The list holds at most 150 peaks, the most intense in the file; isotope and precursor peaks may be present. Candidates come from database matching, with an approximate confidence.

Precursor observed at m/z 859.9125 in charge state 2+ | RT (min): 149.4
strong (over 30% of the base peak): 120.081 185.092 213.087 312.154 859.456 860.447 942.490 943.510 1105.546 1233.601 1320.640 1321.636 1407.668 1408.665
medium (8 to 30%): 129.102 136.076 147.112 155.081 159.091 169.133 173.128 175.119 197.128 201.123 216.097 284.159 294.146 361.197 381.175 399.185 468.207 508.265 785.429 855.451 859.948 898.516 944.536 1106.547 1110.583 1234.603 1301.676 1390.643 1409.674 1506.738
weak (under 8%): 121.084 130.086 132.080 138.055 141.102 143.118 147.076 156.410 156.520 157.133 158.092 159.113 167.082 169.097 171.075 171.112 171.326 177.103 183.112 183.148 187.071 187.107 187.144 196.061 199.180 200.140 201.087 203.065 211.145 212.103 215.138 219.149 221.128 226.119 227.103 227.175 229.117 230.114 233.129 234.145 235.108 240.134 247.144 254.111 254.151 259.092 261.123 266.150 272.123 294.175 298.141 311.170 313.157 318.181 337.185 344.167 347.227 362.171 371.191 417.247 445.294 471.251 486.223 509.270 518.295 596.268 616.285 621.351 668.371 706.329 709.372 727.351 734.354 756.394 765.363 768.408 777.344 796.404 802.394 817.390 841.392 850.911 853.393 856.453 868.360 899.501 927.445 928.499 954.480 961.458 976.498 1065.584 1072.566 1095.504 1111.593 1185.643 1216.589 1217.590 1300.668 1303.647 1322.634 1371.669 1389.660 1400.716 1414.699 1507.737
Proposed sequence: DPVSSQYSSFLFWR (0.99)
Mods: none
Calculated mass: 1717.8100 Da
Mass error: +0.2 ppm
Explained intensity: 62%
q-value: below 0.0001
Source protein: Protein AF1q (Mllt11, P97783)
Measured neutral mass: 1717.810 Da
Stretches of unproven order: none
Identified fragments: Imm-F = 120.081, Imm-F M+1 = 121.084, Imm-Y = 136.076, y1-NH3 = 158.092, Imm-W = 159.091, internal-VS-CO = 159.113, internal-VS-H2O = 169.097, internal-PV-CO = 169.133, y1 = 175.119, a2 = 185.092, internal-VS = 187.107, internal-PV = 197.128, b2 = 213.087, internal-SQ = 216.097, internal-SF = 235.108, a3 = 284.159, b3-H2O = 294.146, b3 = 312.154, b3 M+1 = 313.157, y2-NH3 = 344.167, y2 = 361.197, a4 = 371.191, b4-H2O = 381.175, b4 = 399.185, b5-H2O = 468.207, b5 = 486.223, y3 = 508.265, y3 M+1 = 509.270, b6-H2O = 596.268, y4 = 621.351, y5 = 768.408, b7 = 777.344, y13^2 = 802.394, precursor-H2O^2 = 850.911, y6 = 855.451, y6 M+1 = 856.453, y7 = 942.490, y8 = 1105.546, y8 M+1 = 1106.547, y9-NH3 = 1216.589, y9-NH3 M+1 = 1217.590, y9 = 1233.601, y9 M+1 = 1234.603, y10 = 1320.640, y10 M+1 = 1321.636, y10 M+2 = 1322.634, y11-H2O = 1389.660, y11-NH3 = 1390.643, y11 = 1407.668, y11 M+1 = 1408.665, y11 M+2 = 1409.674, y12 = 1506.738, y12 M+1 = 1507.737

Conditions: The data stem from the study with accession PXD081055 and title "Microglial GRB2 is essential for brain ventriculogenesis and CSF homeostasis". Sample species: Mus musculus. Protease used: trypsin. Fragment spectra were generated by HCD and measured on Q Exactive Plus.